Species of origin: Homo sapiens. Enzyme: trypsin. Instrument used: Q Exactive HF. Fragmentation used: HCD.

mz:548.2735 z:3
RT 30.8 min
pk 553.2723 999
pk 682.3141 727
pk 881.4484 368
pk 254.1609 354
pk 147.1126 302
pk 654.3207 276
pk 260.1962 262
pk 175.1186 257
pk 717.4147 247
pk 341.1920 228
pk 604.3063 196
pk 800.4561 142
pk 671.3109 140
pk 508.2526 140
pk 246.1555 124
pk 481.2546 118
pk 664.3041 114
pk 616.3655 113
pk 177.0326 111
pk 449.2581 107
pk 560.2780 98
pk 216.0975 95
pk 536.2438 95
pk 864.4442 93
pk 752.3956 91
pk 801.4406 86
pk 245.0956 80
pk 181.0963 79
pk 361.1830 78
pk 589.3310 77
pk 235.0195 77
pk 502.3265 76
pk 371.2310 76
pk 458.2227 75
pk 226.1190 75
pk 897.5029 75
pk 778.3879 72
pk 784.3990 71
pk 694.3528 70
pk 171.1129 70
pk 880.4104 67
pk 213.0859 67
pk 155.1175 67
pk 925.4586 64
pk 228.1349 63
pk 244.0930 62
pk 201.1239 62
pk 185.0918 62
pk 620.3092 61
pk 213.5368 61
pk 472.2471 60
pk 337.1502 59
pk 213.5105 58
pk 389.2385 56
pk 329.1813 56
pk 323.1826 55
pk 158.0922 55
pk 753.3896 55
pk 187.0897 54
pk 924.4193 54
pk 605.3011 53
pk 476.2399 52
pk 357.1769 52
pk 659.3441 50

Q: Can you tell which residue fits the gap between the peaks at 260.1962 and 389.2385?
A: Subtraction gives 129.0423, which matches the residue mass of glutamate (E) (129.0426).

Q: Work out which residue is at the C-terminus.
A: K (lysine).

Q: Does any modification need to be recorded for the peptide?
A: Yes - oxidation on M8.

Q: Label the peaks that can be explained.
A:
147.1126 → y1 +K
260.1962 → y2 +L
389.2385 → y3 +E
502.3265 → y4 +L
616.3655 → y5 +N
717.4147 → y6 +T
864.4442 → y7 +M[Oxidation]
481.2546 → y8(2+) +P
254.1609 → b2 +RP
341.1920 → b3 +S
553.2723 → b5 +PD
682.3141 → b6 +E
371.2310 → y3-H2O
897.5029 → y8-CH4SO
449.2581 → y8-CH4SO(2+)
472.2471 → y8-H2O(2+)
323.1826 → b3-H2O
536.2438 → b5-NH3
664.3041 → b6-H2O
654.3207 → a6
185.0918 → int(PS)
213.0859 → int(PD)
216.0975 → int(TN)
228.1349 → int(NL)
245.0956 → int(PM[Oxidation])
329.1813 → int(TNL)
357.1769 → int(NLE)
458.2227 → int(TNLE)

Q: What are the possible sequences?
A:
#1 RPSPDEPM[Oxidation]TNLELK 99%

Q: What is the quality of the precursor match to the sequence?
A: Compared with the calculated m/z (548.2750), the error amounts to -2.8 ppm.